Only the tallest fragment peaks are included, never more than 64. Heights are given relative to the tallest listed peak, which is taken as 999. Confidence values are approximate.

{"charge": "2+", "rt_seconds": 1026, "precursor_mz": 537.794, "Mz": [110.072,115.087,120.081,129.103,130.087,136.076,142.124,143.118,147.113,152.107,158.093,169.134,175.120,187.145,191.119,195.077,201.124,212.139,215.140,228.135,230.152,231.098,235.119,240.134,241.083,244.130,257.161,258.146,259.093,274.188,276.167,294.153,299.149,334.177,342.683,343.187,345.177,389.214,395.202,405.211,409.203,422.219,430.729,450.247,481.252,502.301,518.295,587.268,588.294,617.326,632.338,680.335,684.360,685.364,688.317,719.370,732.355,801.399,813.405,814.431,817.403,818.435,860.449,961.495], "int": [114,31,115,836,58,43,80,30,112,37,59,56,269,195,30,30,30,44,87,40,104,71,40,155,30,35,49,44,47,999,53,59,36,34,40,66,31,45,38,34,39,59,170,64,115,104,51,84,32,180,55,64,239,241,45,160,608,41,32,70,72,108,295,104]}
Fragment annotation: 175.12 = y1 | 274.19 = y2 | 389.21 = y3 | 502.30 = y4 | 617.33 = y5 | 732.36 = y6 | 860.45 = y7 | 430.73 = y7++ | 961.50 = y8 | 481.25 = y8++ | 215.14 = b2 | 801.40 = b7 | 158.09 = y1-NH3 | 257.16 = y2-NH3 | 422.22 = y7-NH3++ | 187.15 = a2 | 212.14 = internal TK-H2O | 230.15 = internal TK | 244.13 = internal KD | 345.18 = internal TKD
Leading candidate: LTKDDIDVR
Probability: 0.99
Modified residues: none | Calculated monoisotopic mass: 1073.5717 Da | Bond coverage: 8 of 8

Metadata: The peptides result from digestion with trypsin. MS2 fragmentation method: HCD.